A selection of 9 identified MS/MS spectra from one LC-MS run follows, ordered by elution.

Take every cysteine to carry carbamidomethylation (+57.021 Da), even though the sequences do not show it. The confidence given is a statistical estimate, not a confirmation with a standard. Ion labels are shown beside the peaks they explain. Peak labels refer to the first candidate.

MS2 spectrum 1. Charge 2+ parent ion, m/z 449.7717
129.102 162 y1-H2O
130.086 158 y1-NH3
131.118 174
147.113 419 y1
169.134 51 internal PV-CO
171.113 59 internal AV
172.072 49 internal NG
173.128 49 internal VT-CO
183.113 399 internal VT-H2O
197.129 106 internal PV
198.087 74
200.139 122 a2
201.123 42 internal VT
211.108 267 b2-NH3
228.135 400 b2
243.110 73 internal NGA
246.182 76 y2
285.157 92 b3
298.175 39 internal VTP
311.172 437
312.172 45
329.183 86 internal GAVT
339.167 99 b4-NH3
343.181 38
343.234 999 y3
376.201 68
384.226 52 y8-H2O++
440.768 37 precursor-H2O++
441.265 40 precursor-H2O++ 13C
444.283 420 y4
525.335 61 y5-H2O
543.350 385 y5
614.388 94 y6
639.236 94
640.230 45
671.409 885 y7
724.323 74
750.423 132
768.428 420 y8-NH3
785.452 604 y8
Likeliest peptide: LNGAVTPVK
P(correct): 99%
Chemical formula: C40H71N11O12
Matched intensity: 85%
Backbone bonds with an ion: 8 of 8

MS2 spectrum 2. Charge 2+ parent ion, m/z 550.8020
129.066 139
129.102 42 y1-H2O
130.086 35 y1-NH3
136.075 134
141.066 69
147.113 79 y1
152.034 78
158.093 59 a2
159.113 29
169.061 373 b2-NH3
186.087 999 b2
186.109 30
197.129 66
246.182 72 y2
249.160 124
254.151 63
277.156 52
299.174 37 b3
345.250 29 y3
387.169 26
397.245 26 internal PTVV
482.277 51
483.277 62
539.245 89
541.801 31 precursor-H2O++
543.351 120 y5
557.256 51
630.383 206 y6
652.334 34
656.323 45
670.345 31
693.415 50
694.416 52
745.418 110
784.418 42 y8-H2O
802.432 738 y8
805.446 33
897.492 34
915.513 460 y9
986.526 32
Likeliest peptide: GQIGDSPTVVK
P(correct): 99%
Chemical formula: C47H81N13O17
Matched intensity: 69%
Backbone bonds with an ion: 7 of 10
Protein's organism: Ramazzottius varieornatus

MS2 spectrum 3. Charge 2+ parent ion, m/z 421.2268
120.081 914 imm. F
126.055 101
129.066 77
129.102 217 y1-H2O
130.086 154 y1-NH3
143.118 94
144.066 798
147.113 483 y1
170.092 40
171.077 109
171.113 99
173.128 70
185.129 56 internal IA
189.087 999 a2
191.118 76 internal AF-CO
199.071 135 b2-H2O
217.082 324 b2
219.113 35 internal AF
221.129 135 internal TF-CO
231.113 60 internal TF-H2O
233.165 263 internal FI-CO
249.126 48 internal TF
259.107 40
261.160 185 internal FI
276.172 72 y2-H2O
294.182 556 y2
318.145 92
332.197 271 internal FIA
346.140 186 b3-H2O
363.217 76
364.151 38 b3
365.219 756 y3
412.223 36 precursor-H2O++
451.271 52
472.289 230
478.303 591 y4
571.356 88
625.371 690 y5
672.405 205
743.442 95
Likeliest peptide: DTFIAFK
P(correct): 99%
Chemical formula: C41H60N8O11
Matched intensity: 76%
Backbone bonds with an ion: 5 of 6

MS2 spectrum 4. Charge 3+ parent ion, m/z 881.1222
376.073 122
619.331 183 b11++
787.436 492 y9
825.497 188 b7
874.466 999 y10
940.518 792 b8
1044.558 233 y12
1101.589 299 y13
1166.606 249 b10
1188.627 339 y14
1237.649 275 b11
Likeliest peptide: IRQLNLSDPEASESGGISGGGDLGLAK
P(correct): 90%
Chemical formula: C110H185N33O42
Matched intensity: 97%
Backbone bonds with an ion: 9 of 26
Protein's organism: Ramazzottius varieornatus

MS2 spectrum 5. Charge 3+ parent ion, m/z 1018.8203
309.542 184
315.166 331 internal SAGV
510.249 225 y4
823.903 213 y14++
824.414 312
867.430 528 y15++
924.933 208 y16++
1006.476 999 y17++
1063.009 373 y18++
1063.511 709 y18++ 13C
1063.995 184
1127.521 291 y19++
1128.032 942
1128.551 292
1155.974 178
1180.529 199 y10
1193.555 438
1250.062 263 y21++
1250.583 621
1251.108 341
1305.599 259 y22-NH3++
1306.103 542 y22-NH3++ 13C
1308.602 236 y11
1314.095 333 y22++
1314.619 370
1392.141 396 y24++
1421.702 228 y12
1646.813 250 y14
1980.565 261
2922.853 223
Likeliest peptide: ISAGVQNMEIYDSPQLQAEAQRDYEAK
P(correct): 90%
Chemical formula: C130H204N36O47S
Matched intensity: 60%
Backbone bonds with an ion: 13 of 26
Protein's organism: Ramazzottius varieornatus

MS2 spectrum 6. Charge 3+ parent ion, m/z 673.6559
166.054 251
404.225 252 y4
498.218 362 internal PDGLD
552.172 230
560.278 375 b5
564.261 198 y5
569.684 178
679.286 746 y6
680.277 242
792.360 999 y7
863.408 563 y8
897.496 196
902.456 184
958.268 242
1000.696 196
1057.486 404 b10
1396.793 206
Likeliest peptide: LAEM(+15.99)VPDGLDVAIDCTGAR
P(correct): 90%
Chemical formula: C83H139N23O31S2
Matched intensity: 67%
Backbone bonds with an ion: 7 of 18

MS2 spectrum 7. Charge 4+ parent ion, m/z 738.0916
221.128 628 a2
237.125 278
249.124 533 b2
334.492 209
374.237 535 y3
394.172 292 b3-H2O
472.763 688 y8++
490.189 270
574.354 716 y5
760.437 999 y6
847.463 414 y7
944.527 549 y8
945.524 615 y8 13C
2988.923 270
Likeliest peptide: FTYENGKVDNFETTEDDPSWSINIK
P(correct): 90%
Chemical formula: C131H189N31O47
Matched intensity: 85%
Backbone bonds with an ion: 6 of 24
Protein's organism: Ramazzottius varieornatus

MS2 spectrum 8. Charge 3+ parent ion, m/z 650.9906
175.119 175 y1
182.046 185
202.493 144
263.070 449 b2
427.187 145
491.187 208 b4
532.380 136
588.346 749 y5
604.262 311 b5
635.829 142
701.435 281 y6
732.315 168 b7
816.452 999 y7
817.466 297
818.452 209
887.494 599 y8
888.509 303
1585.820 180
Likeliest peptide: DM(+15.99)VEIAGANFADITNVVR
P(correct): 99%
Chemical formula: C83H135N23O29S
Matched intensity: 69%
Backbone bonds with an ion: 9 of 17
Protein's organism: Ramazzottius varieornatus

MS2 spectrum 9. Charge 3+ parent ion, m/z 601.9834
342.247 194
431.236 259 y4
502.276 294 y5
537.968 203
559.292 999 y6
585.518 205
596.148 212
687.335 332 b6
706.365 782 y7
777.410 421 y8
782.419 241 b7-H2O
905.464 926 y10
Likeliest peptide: ENTLTQLVGAAFGAAGQR
P(correct): 90%
Chemical formula: C77H126N24O26
Matched intensity: 84%
Backbone bonds with an ion: 7 of 17

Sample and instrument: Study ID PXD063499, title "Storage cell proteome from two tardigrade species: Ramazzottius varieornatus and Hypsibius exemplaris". Organisms in this study: Ramazzottius varieornatus and Hypsibius exemplaris. Sample details: material: storage cells; treatment: starved 48 h. The proteins underwent trypsin digestion. Mass spectrometer Orbitrap Exploris 480, fragmentation HCD.